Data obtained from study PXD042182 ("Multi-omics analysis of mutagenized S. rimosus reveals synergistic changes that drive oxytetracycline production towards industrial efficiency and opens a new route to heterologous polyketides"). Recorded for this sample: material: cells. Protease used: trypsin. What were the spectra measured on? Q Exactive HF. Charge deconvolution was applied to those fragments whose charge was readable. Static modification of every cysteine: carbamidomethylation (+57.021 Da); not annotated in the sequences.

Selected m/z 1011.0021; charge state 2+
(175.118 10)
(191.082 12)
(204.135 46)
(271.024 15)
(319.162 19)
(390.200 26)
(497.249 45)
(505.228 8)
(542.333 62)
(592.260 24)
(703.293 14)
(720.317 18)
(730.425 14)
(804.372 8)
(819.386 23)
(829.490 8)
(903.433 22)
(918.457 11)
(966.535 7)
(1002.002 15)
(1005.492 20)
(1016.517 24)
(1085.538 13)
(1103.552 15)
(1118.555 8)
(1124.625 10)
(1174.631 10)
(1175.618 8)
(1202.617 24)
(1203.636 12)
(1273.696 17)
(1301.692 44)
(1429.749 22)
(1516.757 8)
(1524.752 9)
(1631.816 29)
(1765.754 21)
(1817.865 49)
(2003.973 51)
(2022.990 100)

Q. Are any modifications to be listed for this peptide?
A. Modifications to report: none.

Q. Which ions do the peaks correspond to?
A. 204.14 [y2] | 319.16 [y3] | 390.20 [y4] | 505.23 [y5] | 592.26 [y6] | 720.32 [y7] | 819.39 [y8] | 918.46 [y9] | 1005.49 [y10] | 1524.75 [y15] | 497.25 [b4] | 804.37 [b7] | 903.43 [b8] | 1016.52 [b9] | 1103.55 [b10] | 1202.62 [b11] | 1301.69 [b12] | 1429.75 [b13] | 1631.82 [b15] | 1817.87 [b17] | 703.29 [y7-NH3] | 1085.54 [b10-H2O] | 1174.63 [a11] | 1273.70 [a12] | 1002.00 [p-H2O 2+]

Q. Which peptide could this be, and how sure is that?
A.
1. RQPDGSYVLSVVQSDADGK, near certain